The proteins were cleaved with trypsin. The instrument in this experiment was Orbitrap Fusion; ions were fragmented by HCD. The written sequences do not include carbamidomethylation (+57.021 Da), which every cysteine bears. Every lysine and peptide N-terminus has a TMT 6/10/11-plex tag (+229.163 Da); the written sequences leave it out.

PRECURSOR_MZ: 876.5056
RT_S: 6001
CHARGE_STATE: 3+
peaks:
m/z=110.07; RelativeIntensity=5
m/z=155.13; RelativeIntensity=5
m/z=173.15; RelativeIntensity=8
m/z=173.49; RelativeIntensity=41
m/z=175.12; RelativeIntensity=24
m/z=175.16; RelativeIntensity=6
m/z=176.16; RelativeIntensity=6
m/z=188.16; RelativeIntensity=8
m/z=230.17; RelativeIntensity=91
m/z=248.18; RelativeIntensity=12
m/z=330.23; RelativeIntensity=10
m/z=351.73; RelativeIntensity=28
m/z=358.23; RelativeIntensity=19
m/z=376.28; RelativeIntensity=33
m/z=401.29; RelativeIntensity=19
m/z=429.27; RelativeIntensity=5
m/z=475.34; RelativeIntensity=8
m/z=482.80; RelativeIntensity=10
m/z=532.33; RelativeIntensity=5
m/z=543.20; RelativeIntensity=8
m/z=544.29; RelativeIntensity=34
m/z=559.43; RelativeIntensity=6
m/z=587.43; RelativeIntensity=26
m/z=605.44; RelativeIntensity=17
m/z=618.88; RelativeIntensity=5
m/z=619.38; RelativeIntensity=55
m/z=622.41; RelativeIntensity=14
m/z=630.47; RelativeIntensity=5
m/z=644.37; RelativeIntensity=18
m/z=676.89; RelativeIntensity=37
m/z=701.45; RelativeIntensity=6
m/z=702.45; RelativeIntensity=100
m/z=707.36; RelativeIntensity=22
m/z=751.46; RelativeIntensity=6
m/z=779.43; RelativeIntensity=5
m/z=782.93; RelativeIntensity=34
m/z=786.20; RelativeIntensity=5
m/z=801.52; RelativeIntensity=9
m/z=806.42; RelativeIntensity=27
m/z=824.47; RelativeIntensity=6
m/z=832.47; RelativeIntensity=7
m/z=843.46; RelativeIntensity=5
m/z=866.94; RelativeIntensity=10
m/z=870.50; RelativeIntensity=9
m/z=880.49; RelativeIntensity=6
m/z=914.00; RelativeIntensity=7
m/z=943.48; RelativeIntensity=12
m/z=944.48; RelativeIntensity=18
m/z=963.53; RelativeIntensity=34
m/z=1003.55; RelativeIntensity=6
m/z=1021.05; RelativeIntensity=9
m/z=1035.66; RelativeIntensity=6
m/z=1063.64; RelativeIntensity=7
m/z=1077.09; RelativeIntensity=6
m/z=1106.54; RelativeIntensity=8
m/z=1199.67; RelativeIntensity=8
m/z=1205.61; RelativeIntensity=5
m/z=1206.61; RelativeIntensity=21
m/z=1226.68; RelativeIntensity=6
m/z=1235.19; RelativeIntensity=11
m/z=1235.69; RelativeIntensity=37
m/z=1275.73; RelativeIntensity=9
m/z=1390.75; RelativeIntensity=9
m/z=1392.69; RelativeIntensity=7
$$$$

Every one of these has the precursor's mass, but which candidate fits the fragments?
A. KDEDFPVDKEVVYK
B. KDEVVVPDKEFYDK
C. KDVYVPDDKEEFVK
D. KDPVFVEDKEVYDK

Selected: C, KDVYVPDDKEEFVK. The b and y ion matches total 6 for A, 7 for B, 23 for C and 6 for D.

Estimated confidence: near certain, 99%
What each peak is: 376.28: y1 +K | 475.34: y2 +V | 622.41: y3 +F | 751.46: y4 +E | 880.49: y5 +E | 619.38: y6(2+) +K | 676.89: y7(2+) +D | 782.93: y9(2+) +PD | 832.47: y10(2+) +V | 914.00: y11(2+) +Y | 963.53: y12(2+) +V | 1021.05: y13(2+) +D | 587.43: b1 +K | 702.45: b2 +D | 351.73: b2(2+) | 801.52: b3 +V | 482.80: b4(2+) +Y | 1063.64: b5 +V | 532.33: b5(2+) | 1275.73: b7 +PD | 1390.75: b8 +D | 1003.55: b11(2+) +KEE | 1077.09: b12(2+) +F | 559.43: a1 | 1035.66: a5 | 870.50: prec-H2O(3+) | 230.17: cleaved tag
Apparently also in the isolation window: QADYVPSDQDLLR (2+, m/z 874.95): 175.12: y1 | 401.29: y3 | 429.27: b2 | 544.29: b3 | 644.37: y5 | 707.36: b4 | 806.42: b5 | 943.48: y8 | 1205.61: y10